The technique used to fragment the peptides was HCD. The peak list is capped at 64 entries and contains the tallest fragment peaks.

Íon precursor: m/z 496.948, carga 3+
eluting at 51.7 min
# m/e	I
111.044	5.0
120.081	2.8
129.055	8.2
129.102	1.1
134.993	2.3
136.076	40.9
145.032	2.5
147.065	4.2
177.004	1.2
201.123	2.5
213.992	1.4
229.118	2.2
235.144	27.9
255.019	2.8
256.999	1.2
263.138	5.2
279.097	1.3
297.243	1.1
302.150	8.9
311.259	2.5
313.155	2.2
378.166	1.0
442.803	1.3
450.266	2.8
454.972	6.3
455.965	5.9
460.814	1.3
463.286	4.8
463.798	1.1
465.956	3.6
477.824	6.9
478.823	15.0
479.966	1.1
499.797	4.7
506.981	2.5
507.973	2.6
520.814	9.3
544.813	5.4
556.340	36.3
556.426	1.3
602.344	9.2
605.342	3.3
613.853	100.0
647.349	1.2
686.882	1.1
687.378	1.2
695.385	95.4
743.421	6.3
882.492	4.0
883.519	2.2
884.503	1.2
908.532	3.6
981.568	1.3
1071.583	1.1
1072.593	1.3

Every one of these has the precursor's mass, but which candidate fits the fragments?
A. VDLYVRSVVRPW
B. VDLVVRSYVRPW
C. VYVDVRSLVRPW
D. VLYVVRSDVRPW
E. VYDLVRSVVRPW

Result: E, VYDLVRSVVRPW.

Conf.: confident
Assignments:
mz,ion
613.853,y10^2
695.385,y11^2
136.076,Imm-Y
556.340,y9^2
235.144,a2
302.150,y2
743.421,y6
263.138,b2
499.797,y8^2
882.492,y7-NH3
605.342,y10-NH3^2
450.266,y7^2
201.123,DL-CO internal
229.118,DL internal
981.568,y8-NH3
279.097,YD internal
687.378,y11-NH3^2 iso1
686.882,y11-NH3^2
378.166,b3